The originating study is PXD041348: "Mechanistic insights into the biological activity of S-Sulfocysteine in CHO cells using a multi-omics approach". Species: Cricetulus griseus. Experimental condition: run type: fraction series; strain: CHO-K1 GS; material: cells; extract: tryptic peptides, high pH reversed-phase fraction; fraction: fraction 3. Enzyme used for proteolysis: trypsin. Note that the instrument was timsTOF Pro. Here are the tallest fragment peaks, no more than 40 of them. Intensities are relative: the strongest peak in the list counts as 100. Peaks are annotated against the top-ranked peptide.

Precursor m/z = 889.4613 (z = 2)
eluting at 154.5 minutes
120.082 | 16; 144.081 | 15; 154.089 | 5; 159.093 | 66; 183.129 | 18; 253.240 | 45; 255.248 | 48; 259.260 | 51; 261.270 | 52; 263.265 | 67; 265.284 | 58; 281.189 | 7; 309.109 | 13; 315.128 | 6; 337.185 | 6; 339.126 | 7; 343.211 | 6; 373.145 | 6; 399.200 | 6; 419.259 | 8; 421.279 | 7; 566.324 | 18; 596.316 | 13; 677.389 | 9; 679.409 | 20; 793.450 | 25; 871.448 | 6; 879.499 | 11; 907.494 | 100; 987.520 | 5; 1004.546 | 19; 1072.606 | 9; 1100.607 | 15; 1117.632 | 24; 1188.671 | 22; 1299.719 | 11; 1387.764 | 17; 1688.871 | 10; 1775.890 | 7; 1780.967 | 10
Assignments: 120.082 (imm(F)), 159.093 (imm(W)), 315.128 (QAD internal), 419.259 (b1), 566.324 (b2), 679.409 (b3), 793.450 (b4), 879.499 (a5), 907.494 (b5), 987.520 (b6-NH3), 1004.546 (b6), 1100.607 (b7-NH3), 1117.632 (b7), 1188.671 (b8), 1387.764 (b10), 1688.871 (b12)
Candidate: [+304.2071]-NFINNPLAQADWA
Confidence: firm, 99%
Share of listed intensity explained: 44%
Neutral mass: 1776.908 Da
Termini: one end was not made by the enzyme
Order taken from the database: Q9-A10, D11-W12